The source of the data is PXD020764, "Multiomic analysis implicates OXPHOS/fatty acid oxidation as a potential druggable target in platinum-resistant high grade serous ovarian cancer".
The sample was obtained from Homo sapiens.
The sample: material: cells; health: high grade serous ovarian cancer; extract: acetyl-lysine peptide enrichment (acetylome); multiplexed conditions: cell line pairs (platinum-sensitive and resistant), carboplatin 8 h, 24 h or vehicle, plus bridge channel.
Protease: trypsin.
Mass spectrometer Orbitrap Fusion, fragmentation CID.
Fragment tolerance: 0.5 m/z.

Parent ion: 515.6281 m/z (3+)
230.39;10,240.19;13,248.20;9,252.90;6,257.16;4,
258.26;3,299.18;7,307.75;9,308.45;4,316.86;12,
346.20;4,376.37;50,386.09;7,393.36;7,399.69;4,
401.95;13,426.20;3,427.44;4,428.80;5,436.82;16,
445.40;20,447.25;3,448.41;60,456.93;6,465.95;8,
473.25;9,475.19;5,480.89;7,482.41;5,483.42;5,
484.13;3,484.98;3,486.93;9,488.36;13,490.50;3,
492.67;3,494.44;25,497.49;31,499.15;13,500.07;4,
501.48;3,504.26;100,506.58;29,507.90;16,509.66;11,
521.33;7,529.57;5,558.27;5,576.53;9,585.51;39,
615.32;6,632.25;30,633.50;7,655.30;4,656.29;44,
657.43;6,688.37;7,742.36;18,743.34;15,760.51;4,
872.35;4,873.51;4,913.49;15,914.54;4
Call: (tmt)-EEPASK(ac)QQK(tmt)
Assignment confidence: confident
Other possibilities: none in contention
PTMs: a TMT 6/10/11-plex tag on the N-terminus, acetylation on K6 and a TMT 6/10/11-plex tag on K9 | Elemental formula: C61[13C]8H115N15[15N]2O22 | Mass error: +0.8 ppm | Share of listed intensity explained: 54% | Cleavages seen: 7 of 8 | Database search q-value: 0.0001 | Taxon: Homo sapiens
Explained peaks: {"376.37": "y1 +K(tmt)", "504.26": "y2 +Q", "632.25": "y3 +Q", "316.86": "y3²⁺", "401.95": "y4²⁺ +K(ac)", "445.40": "y5²⁺ +S", "480.89": "y6²⁺ +A", "488.36": "b2 +(tmt)-EE", "656.29": "b4 +PA", "913.49": "b6 +SK(ac)", "585.51": "b8²⁺ +QQ", "615.32": "y3-NH3", "448.41": "b6-H2O²⁺", "576.53": "b8-H2O²⁺", "509.66": "precursor-H2O³⁺", "657.43": "b4 iso1", "914.54": "b6 iso1"}